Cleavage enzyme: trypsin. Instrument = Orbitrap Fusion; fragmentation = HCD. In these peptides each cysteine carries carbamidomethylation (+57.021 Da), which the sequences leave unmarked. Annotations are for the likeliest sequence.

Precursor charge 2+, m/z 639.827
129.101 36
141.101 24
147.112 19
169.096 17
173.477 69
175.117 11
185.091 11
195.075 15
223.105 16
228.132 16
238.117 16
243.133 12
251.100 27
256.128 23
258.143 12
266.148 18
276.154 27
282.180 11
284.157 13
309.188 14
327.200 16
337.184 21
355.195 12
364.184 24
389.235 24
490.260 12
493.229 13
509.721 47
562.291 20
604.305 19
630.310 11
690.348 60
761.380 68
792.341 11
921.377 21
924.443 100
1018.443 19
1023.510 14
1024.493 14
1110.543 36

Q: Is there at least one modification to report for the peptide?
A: No, there is none to report.

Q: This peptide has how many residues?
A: Its length is 14 residues.

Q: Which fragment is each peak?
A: 924.443: y10, 761.380: y9, 690.348: y8, 1110.543: y12, 141.101: a2, 256.128: b3, 337.184: b4-H2O, 562.291: y6, 604.305: y13++, 266.148: internal PSV-H2O, 169.096: b2, 327.200: a4, 238.117: b3-H2O, 228.132: a3, 1023.510: y11, 284.157: internal PSV, 355.195: b4, 175.117: y1, 185.091: internal PS

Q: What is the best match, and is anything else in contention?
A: APSVYAGAGGSSVR [0.99]

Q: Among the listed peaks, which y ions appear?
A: y1, y6, y8, y9, y10, y11, y12 and y13.

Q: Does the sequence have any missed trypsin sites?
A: The peptide contains none.